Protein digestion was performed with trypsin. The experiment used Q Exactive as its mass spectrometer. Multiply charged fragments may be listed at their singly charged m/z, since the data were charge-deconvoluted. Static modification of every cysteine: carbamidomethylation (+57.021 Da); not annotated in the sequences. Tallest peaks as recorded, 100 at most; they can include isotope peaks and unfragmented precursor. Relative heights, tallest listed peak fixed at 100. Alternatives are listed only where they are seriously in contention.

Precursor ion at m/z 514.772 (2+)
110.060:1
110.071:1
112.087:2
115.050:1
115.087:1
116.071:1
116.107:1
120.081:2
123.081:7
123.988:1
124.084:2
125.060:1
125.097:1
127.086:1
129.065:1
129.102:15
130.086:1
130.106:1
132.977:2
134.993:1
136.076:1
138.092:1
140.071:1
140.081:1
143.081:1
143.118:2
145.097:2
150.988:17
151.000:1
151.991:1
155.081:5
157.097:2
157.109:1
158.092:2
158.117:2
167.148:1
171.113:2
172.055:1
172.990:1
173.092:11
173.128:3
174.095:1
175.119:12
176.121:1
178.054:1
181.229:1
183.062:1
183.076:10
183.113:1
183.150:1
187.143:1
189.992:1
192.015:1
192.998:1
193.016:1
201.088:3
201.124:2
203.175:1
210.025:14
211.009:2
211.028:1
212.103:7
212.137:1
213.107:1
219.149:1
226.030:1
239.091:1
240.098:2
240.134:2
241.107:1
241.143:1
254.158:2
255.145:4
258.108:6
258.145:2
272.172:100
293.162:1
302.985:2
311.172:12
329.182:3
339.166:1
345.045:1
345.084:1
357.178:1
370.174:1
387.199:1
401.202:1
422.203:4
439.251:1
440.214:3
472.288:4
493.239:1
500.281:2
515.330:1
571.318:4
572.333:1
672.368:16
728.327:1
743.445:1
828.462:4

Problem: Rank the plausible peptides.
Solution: EAGVTALDPR
P(correct): 99%
Other possibilities: none

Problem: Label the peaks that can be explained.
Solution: 175.119: y1+; 272.172: y2+; 387.199: y3+; 500.281: y4+; 571.318: y5+; 672.368: y6+; 828.462: y8+; 201.088: b2+; 258.108: b3+; 357.178: b4+; 157.109: y1-H2O+; 158.092: y1-NH3+; 255.145: y2-NH3+; 370.174: y3-NH3+; 183.076: b2-H2O+; 240.098: b3-H2O+; 339.166: b4-H2O+; 440.214: b5-H2O+; 173.092: a2+; 329.182: a4+; 129.065: int AG; 129.102: int GV-CO; 157.097: int GV; 173.128: int VT-CO; 183.113: int VT-H2O; 201.124: int VT; 240.134: int GVT-H2O; 258.145: int GVT; 401.202: int TALD; 112.087: imm(R-NH3); 130.106: int GV-CO M+1; 174.095: a2+ M+1; 176.121: y1+ M+1

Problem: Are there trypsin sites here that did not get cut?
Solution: None present.

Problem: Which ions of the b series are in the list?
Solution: b2, b3 and b4.

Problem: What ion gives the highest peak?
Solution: m/z 272.172 is identified as y2+, representing the last 2 residues (PR), charge 1+.

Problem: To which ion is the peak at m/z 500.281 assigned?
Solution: It is y4+ at m/z 500.281: the last 4 residues (LDPR), charge 1+.